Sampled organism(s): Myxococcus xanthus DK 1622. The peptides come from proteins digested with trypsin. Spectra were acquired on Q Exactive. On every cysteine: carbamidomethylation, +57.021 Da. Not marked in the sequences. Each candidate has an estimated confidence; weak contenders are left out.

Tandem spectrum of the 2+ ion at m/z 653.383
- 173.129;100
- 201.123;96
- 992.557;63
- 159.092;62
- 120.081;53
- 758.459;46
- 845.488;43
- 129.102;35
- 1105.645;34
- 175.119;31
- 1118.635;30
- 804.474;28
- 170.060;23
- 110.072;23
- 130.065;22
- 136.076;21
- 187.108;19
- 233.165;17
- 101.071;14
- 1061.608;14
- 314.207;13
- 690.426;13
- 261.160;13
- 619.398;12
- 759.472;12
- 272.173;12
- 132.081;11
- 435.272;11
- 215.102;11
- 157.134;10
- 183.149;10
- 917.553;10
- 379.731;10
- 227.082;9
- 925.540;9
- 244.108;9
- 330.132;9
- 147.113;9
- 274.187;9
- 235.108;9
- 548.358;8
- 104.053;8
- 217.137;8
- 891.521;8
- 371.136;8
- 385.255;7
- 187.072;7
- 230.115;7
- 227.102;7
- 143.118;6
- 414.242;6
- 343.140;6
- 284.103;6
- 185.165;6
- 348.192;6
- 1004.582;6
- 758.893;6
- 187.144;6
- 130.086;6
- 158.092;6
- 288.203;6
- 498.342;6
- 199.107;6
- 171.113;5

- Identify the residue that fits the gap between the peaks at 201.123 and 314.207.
  The residue mass of leucine or isoleucine (L/I) is 113.084, which matches the gap of 113.084.

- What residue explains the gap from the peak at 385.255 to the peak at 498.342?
  Measured gap 113.087 versus residue mass 113.084: a match to leucine or isoleucine (L/I).

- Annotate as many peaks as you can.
  173.129  a2
201.123  b2
992.557  y8
120.081  imm. F
758.459  y6
845.488  y7
1105.645  y9
175.119  y1
136.076  imm. Y
233.165  IF-CO internal
314.207  b3
261.160  IF internal
272.173  y2
379.731  y6++
235.108  FS internal
385.255  y3
414.242  y7-H2O++
348.192  IFS internal
158.092  y1-NH3
498.342  y4

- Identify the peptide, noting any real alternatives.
  TVIFSPYLLPR (confidence 99%)

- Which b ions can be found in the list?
  b2 and b3.